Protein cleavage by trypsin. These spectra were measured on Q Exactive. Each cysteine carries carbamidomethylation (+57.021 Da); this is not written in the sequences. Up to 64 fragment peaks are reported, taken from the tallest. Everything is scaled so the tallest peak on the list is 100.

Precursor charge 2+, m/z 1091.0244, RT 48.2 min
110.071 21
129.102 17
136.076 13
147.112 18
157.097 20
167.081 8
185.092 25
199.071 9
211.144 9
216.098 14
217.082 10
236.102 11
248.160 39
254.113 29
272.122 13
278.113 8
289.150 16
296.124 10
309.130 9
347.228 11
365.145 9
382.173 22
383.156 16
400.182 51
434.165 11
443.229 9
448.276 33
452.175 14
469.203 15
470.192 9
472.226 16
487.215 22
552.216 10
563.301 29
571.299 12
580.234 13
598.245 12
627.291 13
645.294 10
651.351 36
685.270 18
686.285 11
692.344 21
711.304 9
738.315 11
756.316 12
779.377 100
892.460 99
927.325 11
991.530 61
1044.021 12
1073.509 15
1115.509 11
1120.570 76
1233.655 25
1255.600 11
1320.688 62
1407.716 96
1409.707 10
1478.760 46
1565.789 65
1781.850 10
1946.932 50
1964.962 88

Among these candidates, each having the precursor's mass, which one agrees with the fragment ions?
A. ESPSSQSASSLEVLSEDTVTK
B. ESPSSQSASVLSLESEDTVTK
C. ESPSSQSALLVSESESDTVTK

ESPSSQSASSLEVLSEDTVTK, candidate A. Matched b and y ion counts: 17 for A, 14 for B and 11 for C.

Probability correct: 0.99
Explained peaks:
779.38 y7
892.46 y8
1407.72 y13
1964.96 y19
1120.57 y10
1565.79 y15
1320.69 y12
991.53 y9
400.18 int(PSSQ)
1478.76 y14
248.16 y2
448.28 y4
254.11 int(SPS-H2O)
563.30 y5
185.09 int(SP)
1233.66 y11
487.22 int(PSSQS)
692.34 y6
157.10 int(SP-CO)
147.11 y1
129.10 y1-H2O
383.16 b4-H2O
216.10 int(SQ)
272.12 int(SPS)
598.25 b6-H2O
756.32 b8-H2O
347.23 y3
296.12 b3-H2O
217.08 b2
470.19 b5-H2O
199.07 b2-H2O
167.08 int(SP-H2O)